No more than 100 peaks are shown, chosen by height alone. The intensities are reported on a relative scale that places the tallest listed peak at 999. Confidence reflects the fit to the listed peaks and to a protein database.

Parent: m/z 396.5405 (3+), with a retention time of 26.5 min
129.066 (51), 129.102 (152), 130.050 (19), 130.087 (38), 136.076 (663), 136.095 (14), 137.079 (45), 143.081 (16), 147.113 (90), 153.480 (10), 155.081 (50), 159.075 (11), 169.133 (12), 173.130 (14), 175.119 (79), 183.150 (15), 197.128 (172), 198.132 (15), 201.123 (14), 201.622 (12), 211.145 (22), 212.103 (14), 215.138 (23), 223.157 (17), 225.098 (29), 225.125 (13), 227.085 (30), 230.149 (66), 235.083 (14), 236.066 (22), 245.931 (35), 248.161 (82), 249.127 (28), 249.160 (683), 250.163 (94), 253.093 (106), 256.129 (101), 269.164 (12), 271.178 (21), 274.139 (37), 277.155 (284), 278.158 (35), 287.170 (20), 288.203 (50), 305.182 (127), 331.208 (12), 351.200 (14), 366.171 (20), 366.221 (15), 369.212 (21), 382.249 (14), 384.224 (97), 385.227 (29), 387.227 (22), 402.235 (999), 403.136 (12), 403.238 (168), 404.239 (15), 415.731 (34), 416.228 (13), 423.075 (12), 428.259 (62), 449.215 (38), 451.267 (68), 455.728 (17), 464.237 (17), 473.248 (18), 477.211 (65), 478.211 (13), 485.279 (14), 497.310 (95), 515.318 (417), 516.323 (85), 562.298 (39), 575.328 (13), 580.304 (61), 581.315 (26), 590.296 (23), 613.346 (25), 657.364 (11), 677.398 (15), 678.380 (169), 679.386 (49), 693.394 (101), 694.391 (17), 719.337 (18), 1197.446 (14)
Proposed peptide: EIDHLEYLR [very high, 99%]
Modifications: none; Molecular formula: C53H82N14O17; Precursor error: +1.2 ppm; Cleavages seen: 7 of 8; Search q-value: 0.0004; Order not shown by the fragments: E1-I2
Ions assigned: 136.076 -> Y immonium | 693.394 -> y5 | 175.119 -> y1 | 451.267 -> y3 | 477.211 -> b4-H2O | 580.304 -> y4 | 288.203 -> y2 | 137.079 -> Y immonium M+1 | 562.298 -> y4-H2O | 415.731 -> y6 2+ | 215.138 -> a2 | 590.296 -> b5-H2O | 271.178 -> y2-NH3 | 473.248 -> y7 2+ | 719.337 -> b6-H2O | 694.391 -> y5 M+1 | 464.237 -> y7-H2O 2+ | 478.211 -> b4-H2O M+1 | 225.125 -> b2-H2O

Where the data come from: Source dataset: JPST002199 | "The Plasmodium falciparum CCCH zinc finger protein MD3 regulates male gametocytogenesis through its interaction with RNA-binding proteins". Conditions of this sample: organism: Plasmodium falciparum. Peptides were generated by digestion with trypsin. Fragmentation method: HCD.